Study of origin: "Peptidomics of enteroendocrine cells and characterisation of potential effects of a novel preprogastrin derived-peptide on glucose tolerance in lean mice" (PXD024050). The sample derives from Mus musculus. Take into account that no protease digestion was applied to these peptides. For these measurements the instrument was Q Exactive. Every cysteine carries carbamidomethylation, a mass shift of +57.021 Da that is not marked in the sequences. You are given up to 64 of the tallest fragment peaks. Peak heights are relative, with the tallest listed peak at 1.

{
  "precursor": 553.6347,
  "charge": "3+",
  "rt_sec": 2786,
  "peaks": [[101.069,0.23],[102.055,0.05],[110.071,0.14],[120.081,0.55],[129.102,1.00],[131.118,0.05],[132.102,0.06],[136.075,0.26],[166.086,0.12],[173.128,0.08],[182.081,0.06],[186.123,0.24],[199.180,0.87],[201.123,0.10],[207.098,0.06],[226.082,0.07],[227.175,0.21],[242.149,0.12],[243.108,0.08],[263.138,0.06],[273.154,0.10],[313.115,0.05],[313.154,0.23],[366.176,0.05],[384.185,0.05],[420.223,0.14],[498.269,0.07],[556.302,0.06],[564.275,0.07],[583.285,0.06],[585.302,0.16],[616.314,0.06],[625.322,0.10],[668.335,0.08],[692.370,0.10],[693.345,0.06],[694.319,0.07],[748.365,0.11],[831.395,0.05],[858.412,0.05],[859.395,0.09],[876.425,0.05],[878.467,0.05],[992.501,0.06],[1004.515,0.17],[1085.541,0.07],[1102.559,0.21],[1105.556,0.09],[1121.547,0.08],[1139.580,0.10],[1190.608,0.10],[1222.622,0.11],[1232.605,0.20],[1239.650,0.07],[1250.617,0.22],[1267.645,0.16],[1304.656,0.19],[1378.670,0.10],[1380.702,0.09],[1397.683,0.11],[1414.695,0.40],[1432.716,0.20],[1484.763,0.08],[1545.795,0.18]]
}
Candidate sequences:
1. LLQNSVKQYSGKFF (confidence 99%)
Modifications: none | Molecular formula: C78H119N19O21 | Monoisotopic mass: 1657.8828 Da | Error: -0.3 ppm | Bond coverage: 12 of 13 | Organism: Mus musculus | Precursor neutral mass: 1657.882 Da
Interpreted peaks: 101.069 imm Q | 120.081 imm F | 136.075 imm Y | 166.086 y1 | 186.123 internal GK | 199.180 a2 | 227.175 b2 | 242.149 internal LQ | 243.108 internal QN | 273.154 internal SGK | 313.154 y2 | 366.176 y6-NH3++ | 420.223 internal KQY | 498.269 y4 | 556.302 b5 | 585.302 y5 | 748.365 y6 | 858.412 y7-H2O | 859.395 y7-NH3 | 876.425 y7 | 1004.515 y8 | 1190.608 y10 | 1304.656 y11 | 1414.695 y12-H2O | 1432.716 y12 | 1545.795 y13